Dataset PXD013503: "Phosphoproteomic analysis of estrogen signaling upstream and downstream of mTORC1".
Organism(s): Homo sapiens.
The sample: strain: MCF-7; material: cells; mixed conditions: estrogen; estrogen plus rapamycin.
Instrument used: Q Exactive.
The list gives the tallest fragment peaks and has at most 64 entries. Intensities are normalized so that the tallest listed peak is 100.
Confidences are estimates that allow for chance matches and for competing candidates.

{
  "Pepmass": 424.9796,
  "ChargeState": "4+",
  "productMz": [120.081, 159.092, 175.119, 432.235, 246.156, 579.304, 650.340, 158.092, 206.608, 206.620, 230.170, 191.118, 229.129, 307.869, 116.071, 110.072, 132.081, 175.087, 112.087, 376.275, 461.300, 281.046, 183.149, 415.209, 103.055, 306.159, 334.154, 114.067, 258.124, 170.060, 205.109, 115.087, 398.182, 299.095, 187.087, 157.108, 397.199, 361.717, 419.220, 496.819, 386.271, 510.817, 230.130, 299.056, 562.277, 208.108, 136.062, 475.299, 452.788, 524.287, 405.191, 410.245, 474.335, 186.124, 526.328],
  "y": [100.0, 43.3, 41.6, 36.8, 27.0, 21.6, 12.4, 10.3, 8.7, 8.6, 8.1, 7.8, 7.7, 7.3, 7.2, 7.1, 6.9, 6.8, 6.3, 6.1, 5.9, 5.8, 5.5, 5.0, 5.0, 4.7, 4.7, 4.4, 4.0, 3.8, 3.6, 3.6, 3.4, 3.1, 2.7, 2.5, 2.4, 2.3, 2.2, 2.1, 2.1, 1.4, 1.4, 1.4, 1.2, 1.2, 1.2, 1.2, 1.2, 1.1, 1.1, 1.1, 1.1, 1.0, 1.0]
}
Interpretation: [TMT6plex]-RAS[Phospho]RGPIAFWAR
Confidence: 99%
Modified residues: a TMT 6/10/11-plex tag on the N-terminus and phosphorylation on S3
Monoisotopic mass: 1695.8925 Da
Precursor mass error: -1.9 ppm
Explained intensity: 73%
Bond coverage: 7 of 11
Protein match: Melanoma-associated antigen D2 (MAGED2, Q9UNF1)
Species: Homo sapiens
Measured neutral mass: 1695.889 Da
Residues whose order the peaks leave open: A2-G5, P6-I7
Assigned peaks: imm. R-NH3 112.087 | imm. F 120.081 | y1-H2O 157.108 | y1-NH3 158.092 | imm. W 159.092 | y1 175.119 | y3-NH3++ 208.108 | y2-NH3 229.129 | internal-WA-CO 230.130 | whole tag 230.170 | y2 246.156 | internal-WA 258.124 | internal-FW-CO 306.159 | internal-FW 334.154 | b1 386.271 | internal-AFW 405.191 | y3-NH3 415.209 | b5++ 419.220 | y3 432.235 | b7-H3PO4++ 475.299 | b8-H3PO4++ 510.817 | b7++ 524.287 | b3-H3PO4 526.328 | y4-NH3 562.277 | y4 579.304 | y5 650.340